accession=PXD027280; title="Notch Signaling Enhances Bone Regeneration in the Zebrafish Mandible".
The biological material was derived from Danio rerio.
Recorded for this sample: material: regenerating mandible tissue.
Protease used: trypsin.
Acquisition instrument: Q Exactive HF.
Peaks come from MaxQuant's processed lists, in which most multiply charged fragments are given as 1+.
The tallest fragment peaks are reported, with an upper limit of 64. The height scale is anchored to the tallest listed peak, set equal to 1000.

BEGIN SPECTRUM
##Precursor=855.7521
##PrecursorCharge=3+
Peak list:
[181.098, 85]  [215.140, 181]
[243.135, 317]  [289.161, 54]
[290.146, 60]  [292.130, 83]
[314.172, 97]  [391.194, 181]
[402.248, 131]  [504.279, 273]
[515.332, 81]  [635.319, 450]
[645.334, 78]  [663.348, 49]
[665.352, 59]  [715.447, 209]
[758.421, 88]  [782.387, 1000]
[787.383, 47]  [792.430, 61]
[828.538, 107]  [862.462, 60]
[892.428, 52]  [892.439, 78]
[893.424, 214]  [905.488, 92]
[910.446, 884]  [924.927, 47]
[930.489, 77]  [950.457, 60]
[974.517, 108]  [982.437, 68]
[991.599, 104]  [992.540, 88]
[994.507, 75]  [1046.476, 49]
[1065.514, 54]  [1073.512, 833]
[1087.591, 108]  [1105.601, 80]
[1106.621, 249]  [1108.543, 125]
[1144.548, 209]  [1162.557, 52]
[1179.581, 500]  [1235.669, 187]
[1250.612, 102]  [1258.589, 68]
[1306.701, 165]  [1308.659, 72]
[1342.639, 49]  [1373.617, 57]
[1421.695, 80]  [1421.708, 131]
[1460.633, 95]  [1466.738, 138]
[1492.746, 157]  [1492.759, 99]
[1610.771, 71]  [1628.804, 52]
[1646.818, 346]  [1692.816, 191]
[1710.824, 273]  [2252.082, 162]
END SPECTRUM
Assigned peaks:
y2 +DR 290.15
y3 +T 391.19
y4 +L 504.28
y5 +M 635.32
y6 +F 782.39
y7 +Q 910.45
y8 +Y 1073.51
y9 +A 1144.55
y10 +N 1258.59
y11 +D 1373.62
y19 2252.08
b2 +IE 243.14
b3 +A 314.17
b6 +PPH 645.33
b7 +I 758.42
b8 +F 905.49
b10 +SI 1105.60
b13 +SDN 1421.71
b14 +A 1492.75
b16++ +YQ 892.44
y7-NH3 893.42
b9-H2O 974.52
b10-H2O 1087.59
a2 215.14
internal-YQ 292.13
Possible sequences: {"IEAPPHIFSISDNAYQFMLTDR": "very high, 99%"}
Mods: none | Elemental formula: C116H173N29O35S | Mass error: -1.0 ppm | Intensity explained: 57% | Bond coverage: 16 of 21 | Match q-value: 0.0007 | Residues the ladder does not order: I1-E2, P4-H6, S9-I10, D21-R22